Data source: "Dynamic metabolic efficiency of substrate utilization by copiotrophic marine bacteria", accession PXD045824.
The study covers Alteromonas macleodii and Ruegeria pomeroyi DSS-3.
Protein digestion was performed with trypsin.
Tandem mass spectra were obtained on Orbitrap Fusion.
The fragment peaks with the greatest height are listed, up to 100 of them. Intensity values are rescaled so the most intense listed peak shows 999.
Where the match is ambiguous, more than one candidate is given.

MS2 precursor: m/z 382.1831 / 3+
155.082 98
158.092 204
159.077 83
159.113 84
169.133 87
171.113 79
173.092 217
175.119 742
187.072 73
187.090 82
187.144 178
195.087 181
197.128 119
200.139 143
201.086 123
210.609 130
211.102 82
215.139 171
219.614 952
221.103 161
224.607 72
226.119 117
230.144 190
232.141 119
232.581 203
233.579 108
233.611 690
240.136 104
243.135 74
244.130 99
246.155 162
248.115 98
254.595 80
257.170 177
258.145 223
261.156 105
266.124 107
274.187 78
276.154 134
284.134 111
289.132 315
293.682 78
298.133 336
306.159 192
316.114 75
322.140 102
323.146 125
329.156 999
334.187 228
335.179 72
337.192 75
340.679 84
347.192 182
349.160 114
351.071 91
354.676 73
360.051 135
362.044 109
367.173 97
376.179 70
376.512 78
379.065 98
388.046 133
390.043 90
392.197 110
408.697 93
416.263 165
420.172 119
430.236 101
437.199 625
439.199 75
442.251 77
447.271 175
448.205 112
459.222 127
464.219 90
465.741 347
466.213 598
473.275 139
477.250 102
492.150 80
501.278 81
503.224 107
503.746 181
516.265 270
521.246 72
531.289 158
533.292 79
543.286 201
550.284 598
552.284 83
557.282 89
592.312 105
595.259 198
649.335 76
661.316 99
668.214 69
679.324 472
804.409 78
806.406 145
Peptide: RGN(deam)HEIMMR, probability 0.98
Formula: C45H77N17O14S2
Precursor error: -0.2 ppm
Matched intensity: 39%
Bond coverage: 6 of 8
Order not shown by the fragments: R1-N3
Peak assignments:
ion	m/z
y_1-NH3	158.092
y_1	175.119
b_4-H2O 2+	224.607
b_4 2+	233.611
y_2-NH3	289.132
b_5 2+	298.133
y_2	306.159
b_3	329.156
b_6 2+	354.676
p-H2O 3+	376.179
p-H2O 3+ isotope	376.512
y_6 2+	408.697
y_3-NH3	420.172
y_3	437.199
b_4-H2O	448.205
b_4	466.213
y_4	550.284
b_5	595.259
y_5-H2O	661.316
y_5	679.324